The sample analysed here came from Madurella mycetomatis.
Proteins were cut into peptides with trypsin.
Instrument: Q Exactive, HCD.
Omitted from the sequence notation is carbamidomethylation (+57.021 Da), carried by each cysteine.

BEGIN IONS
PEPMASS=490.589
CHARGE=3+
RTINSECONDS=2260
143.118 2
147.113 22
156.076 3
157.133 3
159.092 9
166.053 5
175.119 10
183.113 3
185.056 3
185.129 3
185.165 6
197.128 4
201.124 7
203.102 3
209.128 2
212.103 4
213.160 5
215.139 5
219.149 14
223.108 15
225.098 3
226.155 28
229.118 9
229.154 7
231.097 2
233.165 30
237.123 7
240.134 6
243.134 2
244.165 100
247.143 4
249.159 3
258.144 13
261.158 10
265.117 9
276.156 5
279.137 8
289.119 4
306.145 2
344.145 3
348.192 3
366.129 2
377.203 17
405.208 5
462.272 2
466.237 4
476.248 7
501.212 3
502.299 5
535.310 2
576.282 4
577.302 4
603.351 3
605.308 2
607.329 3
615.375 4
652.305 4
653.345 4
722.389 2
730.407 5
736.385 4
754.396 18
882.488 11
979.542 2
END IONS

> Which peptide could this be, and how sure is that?
FLDDPKTYITEK
Conf.: 0.99
Close rivals: n/a

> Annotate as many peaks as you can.
mz,ion
147.113,y1 +K
276.156,y2 +E
377.203,y3 +T
653.345,y5 +YI
754.396,y6 +T
882.488,y7 +K
979.542,y8 +P
605.308,y10^2+ +DD
261.158,b2 +FL
258.144,y2-H2O
736.385,y6-H2O
233.165,a2
348.192,a3
344.145,int LDD
603.351,int PKTYI

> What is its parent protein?
Calnexin (MMYC01_207645, A0A175VV02), residues 467 to 478.

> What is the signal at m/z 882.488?
At m/z 882.488 the ion is y7, which denotes the last 7 residues (KTYITEK), charge 1+.